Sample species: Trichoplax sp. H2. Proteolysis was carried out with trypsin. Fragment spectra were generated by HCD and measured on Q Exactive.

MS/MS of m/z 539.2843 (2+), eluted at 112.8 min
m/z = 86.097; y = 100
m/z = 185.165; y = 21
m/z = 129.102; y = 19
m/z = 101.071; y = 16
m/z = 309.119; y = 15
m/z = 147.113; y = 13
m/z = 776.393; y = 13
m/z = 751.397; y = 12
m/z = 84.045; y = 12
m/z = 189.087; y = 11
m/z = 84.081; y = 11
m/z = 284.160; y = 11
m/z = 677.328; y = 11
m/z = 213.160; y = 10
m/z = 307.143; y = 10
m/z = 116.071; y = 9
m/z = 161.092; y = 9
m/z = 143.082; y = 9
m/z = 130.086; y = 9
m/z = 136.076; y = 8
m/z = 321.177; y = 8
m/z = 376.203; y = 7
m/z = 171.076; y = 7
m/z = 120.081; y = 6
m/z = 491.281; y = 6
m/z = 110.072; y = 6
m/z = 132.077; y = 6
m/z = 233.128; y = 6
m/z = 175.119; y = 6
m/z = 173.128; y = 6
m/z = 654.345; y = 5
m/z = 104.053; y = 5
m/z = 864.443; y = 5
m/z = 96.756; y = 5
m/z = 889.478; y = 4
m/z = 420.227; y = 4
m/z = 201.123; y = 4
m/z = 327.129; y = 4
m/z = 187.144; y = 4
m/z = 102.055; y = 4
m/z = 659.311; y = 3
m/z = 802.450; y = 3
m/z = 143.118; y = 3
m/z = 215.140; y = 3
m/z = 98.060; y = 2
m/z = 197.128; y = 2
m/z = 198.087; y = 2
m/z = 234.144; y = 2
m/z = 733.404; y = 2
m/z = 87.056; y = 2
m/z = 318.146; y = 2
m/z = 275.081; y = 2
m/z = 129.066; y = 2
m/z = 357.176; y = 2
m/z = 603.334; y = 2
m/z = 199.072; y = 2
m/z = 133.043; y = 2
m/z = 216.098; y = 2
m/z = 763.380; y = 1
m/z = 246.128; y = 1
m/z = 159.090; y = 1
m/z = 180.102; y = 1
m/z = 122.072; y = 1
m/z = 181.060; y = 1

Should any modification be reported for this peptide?
Yes, this peptide carries carbamidomethylation on C8.

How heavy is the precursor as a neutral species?
Subtract 1.00728 from the m/z and multiply the result by 2: 1076.554 Da.

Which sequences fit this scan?
* STIVEQLC(cam)K, near certain

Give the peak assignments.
{"imm. L/I": 86.097, "internal-IV-CO": 185.165, "y1-H2O": 129.102, "imm. Q": 101.071, "y1": 147.113, "y6": 776.393, "imm. E-H2O": 84.045, "b2": 189.087, "imm. K-NH3": 84.081, "b3-H2O": 284.160, "y5": 677.328, "internal-IV": 213.160, "y2": 307.143, "a2": 161.092, "y1-NH3": 130.086, "b2-H2O": 171.076, "y7": 889.478, "y3": 420.227, "internal-TI-CO": 187.144, "imm. E": 102.055, "y5-H2O": 659.311, "internal-TI": 215.140, "internal-TI-H2O": 197.128, "internal-VEQ": 357.176, "imm. C(cam)": 133.043}

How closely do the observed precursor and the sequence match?
The calculated m/z comes out at 539.2841, for an error of +0.4 ppm.

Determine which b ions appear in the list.
b2.